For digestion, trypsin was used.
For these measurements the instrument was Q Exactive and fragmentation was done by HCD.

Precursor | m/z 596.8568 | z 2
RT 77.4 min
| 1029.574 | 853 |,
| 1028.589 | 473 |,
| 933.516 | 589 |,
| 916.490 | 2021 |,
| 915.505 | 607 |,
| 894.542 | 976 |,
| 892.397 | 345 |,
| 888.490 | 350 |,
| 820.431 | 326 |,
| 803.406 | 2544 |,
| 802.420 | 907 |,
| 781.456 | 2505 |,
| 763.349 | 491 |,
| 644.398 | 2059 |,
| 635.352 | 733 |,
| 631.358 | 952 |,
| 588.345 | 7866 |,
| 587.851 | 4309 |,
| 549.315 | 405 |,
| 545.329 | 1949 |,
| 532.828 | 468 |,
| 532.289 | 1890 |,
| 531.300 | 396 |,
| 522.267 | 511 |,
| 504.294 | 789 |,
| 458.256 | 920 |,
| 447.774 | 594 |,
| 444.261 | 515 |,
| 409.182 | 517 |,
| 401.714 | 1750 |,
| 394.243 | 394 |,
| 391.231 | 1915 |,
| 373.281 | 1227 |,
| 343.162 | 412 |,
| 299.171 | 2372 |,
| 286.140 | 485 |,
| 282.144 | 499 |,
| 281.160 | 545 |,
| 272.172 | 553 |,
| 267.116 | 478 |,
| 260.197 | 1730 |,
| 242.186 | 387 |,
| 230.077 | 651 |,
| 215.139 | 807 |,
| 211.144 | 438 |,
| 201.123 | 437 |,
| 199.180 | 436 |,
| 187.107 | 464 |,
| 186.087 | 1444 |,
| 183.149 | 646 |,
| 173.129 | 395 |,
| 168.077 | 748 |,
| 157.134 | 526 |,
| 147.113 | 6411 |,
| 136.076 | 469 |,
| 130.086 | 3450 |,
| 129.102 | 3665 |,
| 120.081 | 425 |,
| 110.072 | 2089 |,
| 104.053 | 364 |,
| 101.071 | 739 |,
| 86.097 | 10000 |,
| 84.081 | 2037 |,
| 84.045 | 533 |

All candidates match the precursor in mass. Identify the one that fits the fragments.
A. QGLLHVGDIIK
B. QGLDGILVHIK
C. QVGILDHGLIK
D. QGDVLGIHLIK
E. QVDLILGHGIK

A - QGLLHVGDIIK. b and y ions matched: 15 for A, 8 for B, 6 for C, 7 for D and 5 for E.

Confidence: 99%
Peak labels: 147.113 is y1; 260.197 is y2; 373.281 is y3; 545.329 is y5; 644.398 is y6; 781.456 is y7; 391.231 is y7^2; 894.542 is y8; 447.774 is y8^2; 532.828 is y10^2; 186.087 is b2; 299.171 is b3; 549.315 is b5; 820.431 is b8; 933.516 is b9; 129.102 is y1-H2O; 130.086 is y1-NH3; 242.186 is y2-H2O; 168.077 is b2-H2O; 281.160 is b3-H2O; 282.144 is b3-NH3; 394.243 is b4-H2O; 531.300 is b5-H2O; 532.289 is b5-NH3; 631.358 is b6-NH3; 802.420 is b8-H2O; 803.406 is b8-NH3; 401.714 is b8-H2O^2; 915.505 is b9-H2O; 916.490 is b9-NH3; 458.256 is b9-H2O^2; 1028.589 is b10-H2O; 1029.574 is b10-NH3; 101.071 is a1; 587.851 is prec-H2O^2; 588.345 is prec-NH3^2; 286.140 is int GDI; 409.182 is int HVGD; 84.045 is Imm-Q-NH3; 84.081 is Imm-K-NH3; 86.097 is Imm-L/I; 110.072 is Imm-H